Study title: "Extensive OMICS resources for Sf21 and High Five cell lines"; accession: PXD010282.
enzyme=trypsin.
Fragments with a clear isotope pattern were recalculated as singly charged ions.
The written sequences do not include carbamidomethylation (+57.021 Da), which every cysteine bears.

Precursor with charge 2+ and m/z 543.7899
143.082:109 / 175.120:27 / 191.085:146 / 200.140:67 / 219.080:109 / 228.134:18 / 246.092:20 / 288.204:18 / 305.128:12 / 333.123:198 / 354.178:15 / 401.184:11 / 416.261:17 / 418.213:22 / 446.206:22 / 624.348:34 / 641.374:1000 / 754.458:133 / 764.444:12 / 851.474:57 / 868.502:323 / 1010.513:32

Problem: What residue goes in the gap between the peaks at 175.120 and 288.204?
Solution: A gap of 113.084 fits leucine or isoleucine (L/I), residue mass 113.084.

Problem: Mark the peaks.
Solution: y1+ (175.120) | y2+ (288.204) | y3+ (416.261) | y5+ (641.374) | y6+ (754.458) | y7+ (868.502) | b2+ (219.080) | b3+ (333.123) | b4+ (446.206) | y5-NH3+ (624.348) | y7-NH3+ (851.474) | a2+ (191.085) | a3+ (305.128) | a4+ (418.213) | internal NL-CO (200.140) | internal NL (228.134) | internal MN (246.092) | internal PQQ (354.178)

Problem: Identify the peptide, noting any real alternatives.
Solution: SMNLPQQLR (confidence 99%)

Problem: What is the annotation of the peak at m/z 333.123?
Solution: The ion at m/z 333.123 is b3+, corresponding to the first 3 residues (SMN), charge 1+.